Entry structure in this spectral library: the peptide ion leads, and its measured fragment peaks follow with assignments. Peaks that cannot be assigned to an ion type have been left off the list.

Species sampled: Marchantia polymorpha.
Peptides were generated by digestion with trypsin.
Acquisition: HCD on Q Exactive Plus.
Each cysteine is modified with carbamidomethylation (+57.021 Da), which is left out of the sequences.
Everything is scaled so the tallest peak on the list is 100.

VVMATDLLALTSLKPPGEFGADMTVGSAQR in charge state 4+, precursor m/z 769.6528
104.053|19 = imm. M
120.081|14 = imm. F
171.149|64 = a2
175.119|9 = y1
199.144|51 = b2
303.177|5 = y2
330.188|7 = b3
374.214|8 = y3
381.176|9 = internal-PPGE
391.161|5 = internal-GEFG
461.247|19 = y4
518.268|100 = y5
617.337|53 = y6
718.383|49 = y7
730.379|7 = b7
801.369|8 = y16-H2O^2+
810.374|26 = y16^2+
843.467|5 = b8
849.422|17 = y8
874.425|5 = y17^2+
914.500|13 = b9
964.450|17 = y9
1025.006|10 = y20^2+
1027.585|6 = b10
1092.507|5 = y11
1117.066|6 = y22^2+
1619.750|9 = y16
Certainty: firm

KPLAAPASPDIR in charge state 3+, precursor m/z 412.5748
169.097|6 = internal-AP
175.118|28 = y1
213.086|5 = internal-PD
250.644|55 = y4^2+
282.180|10 = internal-PLA
285.155|6 = y5-H2O^2+
288.202|100 = y2
289.685|8 = b6^2+
294.160|6 = y5^2+
353.218|11 = internal-PLAA
403.229|18 = y3
410.273|8 = b4
481.312|87 = b5
500.282|43 = y4
587.313|25 = y5
649.401|31 = b7
658.351|12 = y6
736.428|5 = b8
737.394|6 = y7-H2O
Certainty: firm

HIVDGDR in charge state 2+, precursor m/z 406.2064
110.071|100 = imm. H
112.087|3 = imm. R-NH3
158.092|5 = y1-NH3
175.119|30 = y1
185.165|4 = internal-IV-CO
213.159|2 = internal-IV
223.155|100 = a2
251.150|40 = b2
273.120|1 = y2-NH3
330.139|3 = y3-NH3
332.207|6 = b3-H2O
347.167|46 = y3
350.218|2 = b3
397.198|2 = precursor-H2O^2+
445.168|4 = y4-NH3
462.193|9 = y4
465.247|3 = b4
543.249|2 = y5-H2O
544.238|2 = y5-NH3
561.262|87 = y5
637.294|2 = b6
674.345|46 = y6
Certainty: firm

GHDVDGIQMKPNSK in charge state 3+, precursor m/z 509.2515
101.071|22 = imm. Q
104.053|36 = imm. M
110.071|22 = imm. H
129.102|100 = y1-H2O
130.086|13 = y1-NH3
147.112|23 = y1
167.093|29 = a2
187.107|18 = internal-DV-CO
195.087|46 = b2
212.102|10 = internal-PN
215.102|8 = internal-DV
234.144|9 = y2
310.114|15 = b3
408.205|10 = y7-NH3^2+
445.240|55 = y4
559.276|12 = y10^2+
573.331|11 = y5
581.226|35 = b6
666.333|19 = y12^2+
694.311|17 = b7
704.373|19 = y6
815.401|14 = y7-NH3
832.427|13 = y7
Certainty: firm